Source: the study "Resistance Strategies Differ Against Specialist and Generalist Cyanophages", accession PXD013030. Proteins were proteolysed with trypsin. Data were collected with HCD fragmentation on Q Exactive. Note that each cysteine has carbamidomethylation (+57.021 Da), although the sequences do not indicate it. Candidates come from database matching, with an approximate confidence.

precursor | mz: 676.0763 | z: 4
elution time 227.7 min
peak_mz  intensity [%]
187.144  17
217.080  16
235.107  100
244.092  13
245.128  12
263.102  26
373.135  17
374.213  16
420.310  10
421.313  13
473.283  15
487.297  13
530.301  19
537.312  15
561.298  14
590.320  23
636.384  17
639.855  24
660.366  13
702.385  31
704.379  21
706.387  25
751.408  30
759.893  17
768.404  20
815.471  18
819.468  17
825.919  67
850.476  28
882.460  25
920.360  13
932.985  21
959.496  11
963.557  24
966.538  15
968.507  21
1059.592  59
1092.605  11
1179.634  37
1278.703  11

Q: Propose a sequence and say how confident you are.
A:
1) DFSEDTAATIDQEVSELVDVAYKR | 99%

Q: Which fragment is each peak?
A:
y4 537.312
y5 636.384
y6 751.408
y7 850.476
y8 963.557
y9 1092.605
y10 1179.634
y10++ 590.320
y11 1278.703
y11++ 639.855
y12++ 704.379
y13++ 768.404
y14++ 825.919
y15++ 882.460
y16++ 932.985
y17++ 968.507
b2 263.102
y8-H2O++ 473.283
y13-NH3++ 759.893
y17-H2O++ 959.496
b9-H2O 920.360
a2 235.107
internal SE 217.080
internal DQ 244.092
internal DQE 373.135

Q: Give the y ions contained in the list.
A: y4, y5, y6, y7, y8, y9, y10, y11, y12, y13, y14, y15, y16 and y17.

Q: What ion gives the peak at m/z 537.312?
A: At m/z 537.312 the ion is y4, which denotes the last 4 residues (AYKR), charge 1+.

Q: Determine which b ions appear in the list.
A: b2.

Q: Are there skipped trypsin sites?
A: Yes; the enzyme missed 1, after K23.